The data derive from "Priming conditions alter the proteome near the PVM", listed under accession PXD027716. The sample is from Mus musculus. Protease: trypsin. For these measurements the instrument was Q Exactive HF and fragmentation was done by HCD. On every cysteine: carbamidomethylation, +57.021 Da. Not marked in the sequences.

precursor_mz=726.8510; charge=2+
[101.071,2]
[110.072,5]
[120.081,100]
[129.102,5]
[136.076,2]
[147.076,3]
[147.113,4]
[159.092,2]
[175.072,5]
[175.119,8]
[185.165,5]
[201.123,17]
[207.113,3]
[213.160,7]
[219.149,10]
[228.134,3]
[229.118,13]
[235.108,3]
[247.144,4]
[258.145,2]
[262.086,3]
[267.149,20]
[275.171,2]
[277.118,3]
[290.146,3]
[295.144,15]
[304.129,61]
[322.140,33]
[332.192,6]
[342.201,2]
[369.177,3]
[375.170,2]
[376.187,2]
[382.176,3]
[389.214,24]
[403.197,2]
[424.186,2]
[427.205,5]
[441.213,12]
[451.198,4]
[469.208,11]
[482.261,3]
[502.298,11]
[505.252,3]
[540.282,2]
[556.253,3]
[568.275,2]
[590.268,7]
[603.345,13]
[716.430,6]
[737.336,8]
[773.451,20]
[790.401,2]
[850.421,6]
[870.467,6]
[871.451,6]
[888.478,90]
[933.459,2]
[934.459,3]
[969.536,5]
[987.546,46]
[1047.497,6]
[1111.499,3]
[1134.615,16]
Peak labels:
- imm. F, 120.081
- a2, 201.123
- b2, 229.118
- y5, 737.336
- y1, 175.119
- y4, 590.268
- y6, 850.421
- y8-CH4SO, 1047.497
- imm. H, 110.072
- y3, 427.205
- y8, 1111.499
- y8^2+, 556.253
- y2, 290.146
- y7-CH4SO, 933.459
- int. INM[+15.9949], 375.170
- imm. Y, 136.076
- b3, 342.201
Best match: DIINM[+15.9949]LFYHDR
Confidence: very strong, 99%
Competing matches: nothing close
Mods: oxidation on M5
Calculated monoisotopic mass: 1451.6867 Da
Intensity explained: 28%
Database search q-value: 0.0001
Taxon: Mus musculus
Observed mass: 1451.687 Da
Order not shown by the fragments: D1-I2, N4-M5